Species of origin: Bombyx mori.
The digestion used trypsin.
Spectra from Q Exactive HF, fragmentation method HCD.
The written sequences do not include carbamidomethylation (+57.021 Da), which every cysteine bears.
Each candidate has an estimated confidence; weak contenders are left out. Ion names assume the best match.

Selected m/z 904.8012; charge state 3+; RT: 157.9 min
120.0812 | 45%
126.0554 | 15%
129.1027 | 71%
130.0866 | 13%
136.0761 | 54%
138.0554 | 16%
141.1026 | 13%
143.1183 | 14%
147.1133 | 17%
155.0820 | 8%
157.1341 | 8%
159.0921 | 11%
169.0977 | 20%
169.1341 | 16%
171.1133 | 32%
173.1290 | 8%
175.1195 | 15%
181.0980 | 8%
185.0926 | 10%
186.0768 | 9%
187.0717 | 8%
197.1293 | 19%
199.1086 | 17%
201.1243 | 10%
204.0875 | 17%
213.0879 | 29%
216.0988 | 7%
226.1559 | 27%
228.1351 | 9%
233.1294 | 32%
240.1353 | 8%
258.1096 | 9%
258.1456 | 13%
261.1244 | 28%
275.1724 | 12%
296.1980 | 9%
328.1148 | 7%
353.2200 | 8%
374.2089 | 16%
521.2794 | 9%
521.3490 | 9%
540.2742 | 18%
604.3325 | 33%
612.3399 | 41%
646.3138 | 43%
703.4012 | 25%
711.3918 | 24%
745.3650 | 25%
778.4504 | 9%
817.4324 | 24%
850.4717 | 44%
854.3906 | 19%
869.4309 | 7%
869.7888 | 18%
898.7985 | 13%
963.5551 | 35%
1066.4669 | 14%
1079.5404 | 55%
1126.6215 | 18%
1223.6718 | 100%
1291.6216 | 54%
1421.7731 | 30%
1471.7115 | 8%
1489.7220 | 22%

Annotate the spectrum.
m/z 147.1133: y1 +K
m/z 275.1724: y2 +Q
m/z 604.3325: y5 +SLE
m/z 703.4012: y6 +V
m/z 850.4717: y7 +F
m/z 963.5551: y8 +L
m/z 1126.6215: y9 +Y
m/z 1223.6718: y10 +P
m/z 612.3399: y10^2
m/z 1421.7731: y12 +PT
m/z 711.3918: y12^2
m/z 817.4324: y14^2 +PD
m/z 226.1559: b2 +PK
m/z 521.3490: b5 +PVV
m/z 778.4504: b7 +QE
m/z 1079.5404: b10 +GED
m/z 540.2742: b10^2
m/z 1291.6216: b12 +PD
m/z 646.3138: b12^2
m/z 1489.7220: b14 +PT
m/z 745.3650: b14^2
m/z 129.1027: y1-H2O
m/z 130.0866: y1-NH3
m/z 258.1456: y2-NH3
m/z 1471.7115: b14-H2O
m/z 898.7985: prec-H2O^3
m/z 169.1341: int. PV-CO
m/z 171.1133: int. PT-CO
m/z 173.1290: int. SL-CO
m/z 181.0980: int. PT-H2O
m/z 185.0926: int. DP-CO
m/z 187.0717: int. EG
m/z 197.1293: int. PV
m/z 199.1086: int. PT
m/z 201.1243: int. SL
m/z 213.0879: int. DP
m/z 228.1351: int. VQ
m/z 233.1294: int. PY-CO
m/z 258.1096: int. QE
m/z 261.1244: int. PY
m/z 296.1980: int. PVV
m/z 328.1148: int. DPD
m/z 374.2089: int. PYL
m/z 521.2794: int. PYLF
m/z 120.0812: F immonium
m/z 136.0761: Y immonium

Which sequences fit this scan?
{"PKPVVQEGEDPDPTPYLFVSLEQK": "99%"}

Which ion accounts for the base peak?
The peak at m/z 1223.6718 comes from y10, that is, the last 10 residues (PYLFVSLEQK), charge 1+.

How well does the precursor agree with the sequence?
The calculated m/z equals 904.7971; accordingly, the error equals +4.6 ppm.

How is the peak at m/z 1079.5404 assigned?
m/z 1079.5404 is labelled b10, which refers to the first 10 residues (PKPVVQEGED), charge 1+.

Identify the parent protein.
Myosin heavy chain, muscle (A0A8R2LWZ0), residues 2 to 25 (shared; other genes: 27).